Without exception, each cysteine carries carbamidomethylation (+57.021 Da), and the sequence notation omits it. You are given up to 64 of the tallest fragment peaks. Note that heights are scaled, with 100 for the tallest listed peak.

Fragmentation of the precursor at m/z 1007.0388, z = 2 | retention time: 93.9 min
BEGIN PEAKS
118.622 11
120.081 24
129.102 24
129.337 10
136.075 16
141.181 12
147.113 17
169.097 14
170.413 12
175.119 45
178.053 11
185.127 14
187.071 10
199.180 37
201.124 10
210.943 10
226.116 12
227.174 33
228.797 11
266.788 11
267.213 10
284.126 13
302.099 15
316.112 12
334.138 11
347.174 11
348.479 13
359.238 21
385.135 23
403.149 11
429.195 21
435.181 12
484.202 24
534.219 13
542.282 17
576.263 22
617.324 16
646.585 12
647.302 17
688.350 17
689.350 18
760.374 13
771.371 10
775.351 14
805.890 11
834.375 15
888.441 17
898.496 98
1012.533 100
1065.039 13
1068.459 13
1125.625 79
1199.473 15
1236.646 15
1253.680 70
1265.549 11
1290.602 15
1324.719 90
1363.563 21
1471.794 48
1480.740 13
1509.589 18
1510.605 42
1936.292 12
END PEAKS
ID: IIEDAFAQLNPLAEEALR, very strong, 99%
PTMs: none; Chemical formula: C90H145N23O29; Monoisotopic mass: 2012.0579 Da; Intensity explained: 58%; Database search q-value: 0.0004; Species: Marchantia polymorpha; Precursor neutral mass: 2012.063 Da; Residues whose order the peaks leave open: E3-A5, P11-L12, A16-L17
Peak labels:
BEGIN PEAKS
118.622 11 [unassigned]
120.081 24 [Imm-F]
129.102 24 [unassigned]
129.337 10 [unassigned]
136.075 16 [unassigned]
141.181 12 [unassigned]
147.113 17 [unassigned]
169.097 14 [unassigned]
170.413 12 [unassigned]
175.119 45 [y1]
178.053 11 [unassigned]
185.127 14 [internal LA]
187.071 10 [internal DA]
199.180 37 [a2]
201.124 10 [unassigned]
210.943 10 [unassigned]
226.116 12 [unassigned]
227.174 33 [b2]
228.797 11 [unassigned]
266.788 11 [unassigned]
267.213 10 [unassigned]
284.126 13 [unassigned]
302.099 15 [unassigned]
316.112 12 [internal EDA]
334.138 11 [internal DAF]
347.174 11 [unassigned]
348.479 13 [unassigned]
359.238 21 [y3]
385.135 23 [unassigned]
403.149 11 [unassigned]
429.195 21 [internal IEDA]
435.181 12 [unassigned]
484.202 24 [unassigned]
534.219 13 [unassigned]
542.282 17 [b5]
576.263 22 [unassigned]
617.324 16 [y5]
646.585 12 [unassigned]
647.302 17 [unassigned]
688.350 17 [y6]
689.350 18 [b6]
760.374 13 [b7]
771.371 10 [unassigned]
775.351 14 [unassigned]
805.890 11 [unassigned]
834.375 15 [unassigned]
888.441 17 [b8]
898.496 98 [y8]
1012.533 100 [y9]
1065.039 13 [unassigned]
1068.459 13 [unassigned]
1125.625 79 [y10]
1199.473 15 [unassigned]
1236.646 15 [y11-NH3]
1253.680 70 [y11]
1265.549 11 [unassigned]
1290.602 15 [unassigned]
1324.719 90 [y12]
1363.563 21 [unassigned]
1471.794 48 [y13]
1480.740 13 [unassigned]
1509.589 18 [unassigned]
1510.605 42 [unassigned]
1936.292 12 [unassigned]
END PEAKS

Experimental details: Taxon: Marchantia polymorpha. Experimental condition: run type: fraction series; material: thallus with rhizoids; pooled conditions: Tak-1, Tak-2, Mpfer-1, Mpmri-1; extract: strong cation exchange fractionation; fraction: SCX fraction 5. Digested with trypsin. Mass spectrometer: Q Exactive Plus. Fragmentation method: HCD.